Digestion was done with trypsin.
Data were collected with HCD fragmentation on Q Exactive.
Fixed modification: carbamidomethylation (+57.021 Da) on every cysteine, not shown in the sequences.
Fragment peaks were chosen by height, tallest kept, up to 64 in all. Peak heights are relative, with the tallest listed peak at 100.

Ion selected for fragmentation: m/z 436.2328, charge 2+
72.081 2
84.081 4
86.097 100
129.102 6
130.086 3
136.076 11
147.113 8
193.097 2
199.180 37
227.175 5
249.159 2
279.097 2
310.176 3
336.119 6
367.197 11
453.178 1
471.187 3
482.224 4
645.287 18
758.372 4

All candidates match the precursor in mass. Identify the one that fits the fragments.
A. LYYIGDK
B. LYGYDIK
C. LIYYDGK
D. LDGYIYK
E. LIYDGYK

Choice E (LIYDGYK). The counts of b and y ions that match are 2 for A, 2 for B, 5 for C, 3 for D and 7 for E.

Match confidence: 0.99
Peaks accounted for:
* 84.081 = immonium K-NH3
* 86.097 = immonium L/I
* 129.102 = y1-H2O+
* 130.086 = y1-NH3+
* 136.076 = immonium Y
* 147.113 = y1+
* 199.180 = a2+
* 227.175 = b2+
* 279.097 = internal YD
* 310.176 = y2+
* 336.119 = internal YDG
* 367.197 = y3+
* 482.224 = y4+
* 645.287 = y5+
* 758.372 = y6+